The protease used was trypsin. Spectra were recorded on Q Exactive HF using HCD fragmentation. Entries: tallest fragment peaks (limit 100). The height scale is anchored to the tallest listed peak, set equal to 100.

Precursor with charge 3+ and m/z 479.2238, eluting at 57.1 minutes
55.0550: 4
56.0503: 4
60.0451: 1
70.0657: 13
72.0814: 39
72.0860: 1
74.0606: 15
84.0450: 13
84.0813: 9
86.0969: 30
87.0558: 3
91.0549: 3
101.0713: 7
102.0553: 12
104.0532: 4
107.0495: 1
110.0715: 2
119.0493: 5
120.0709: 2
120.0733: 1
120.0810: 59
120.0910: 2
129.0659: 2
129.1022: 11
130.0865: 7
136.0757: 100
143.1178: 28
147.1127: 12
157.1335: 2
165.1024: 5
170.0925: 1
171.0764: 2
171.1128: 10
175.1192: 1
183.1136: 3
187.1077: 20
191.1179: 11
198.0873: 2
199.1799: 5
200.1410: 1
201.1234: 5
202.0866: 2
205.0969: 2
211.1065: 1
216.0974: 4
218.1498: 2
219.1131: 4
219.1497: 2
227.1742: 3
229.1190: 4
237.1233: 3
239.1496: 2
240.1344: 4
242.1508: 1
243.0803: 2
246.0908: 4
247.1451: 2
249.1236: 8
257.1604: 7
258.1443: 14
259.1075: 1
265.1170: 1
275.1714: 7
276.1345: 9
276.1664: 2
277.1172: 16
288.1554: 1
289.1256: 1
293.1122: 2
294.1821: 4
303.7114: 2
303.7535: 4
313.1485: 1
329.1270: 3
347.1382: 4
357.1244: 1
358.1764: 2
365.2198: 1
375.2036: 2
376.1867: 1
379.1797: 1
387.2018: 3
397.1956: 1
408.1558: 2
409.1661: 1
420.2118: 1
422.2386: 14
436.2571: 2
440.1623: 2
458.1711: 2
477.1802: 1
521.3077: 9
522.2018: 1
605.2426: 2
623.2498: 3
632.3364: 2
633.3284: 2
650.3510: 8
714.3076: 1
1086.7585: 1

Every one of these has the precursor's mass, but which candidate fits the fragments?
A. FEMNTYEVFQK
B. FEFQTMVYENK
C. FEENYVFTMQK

Answer: A

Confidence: 99%
Marked peaks: y1 +K (147.11); y1++ (74.06); y2 +Q (275.17); y3 +F (422.24); y4 +V (521.31); y5 +E (650.35); b2 +FE (277.12); b3 +M (408.16); b4 +N (522.20); b5 +T (623.25); y1-H2O (129.10); y1-NH3 (130.09); y2-H2O (257.16); y2-NH3 (258.14); y5-H2O (632.34); y5-NH3 (633.33); b2-H2O (259.11); b5-H2O (605.24); a2 (249.12); int. NT-H2O (198.09); int. EV-CO (201.12); int. EV-H2O (211.11); int. NT (216.10); int. VF-CO (219.15); int. EV (229.12); int. TY-CO (237.12); int. MN (246.09); int. VF (247.15); int. TY (265.12); int. FQ (276.13); int. YE (293.11); int. MNT-H2O (329.13); int. MNT (347.14); int. EVF-H2O (358.18); int. VFQ (375.20); int. EVF (376.19); immonium V (72.08); immonium E-H2O (84.05); immonium K-NH3 (84.08); immonium N (87.06); immonium Q (101.07); immonium E (102.06); immonium M (104.05); immonium F (120.08); immonium Y (136.08)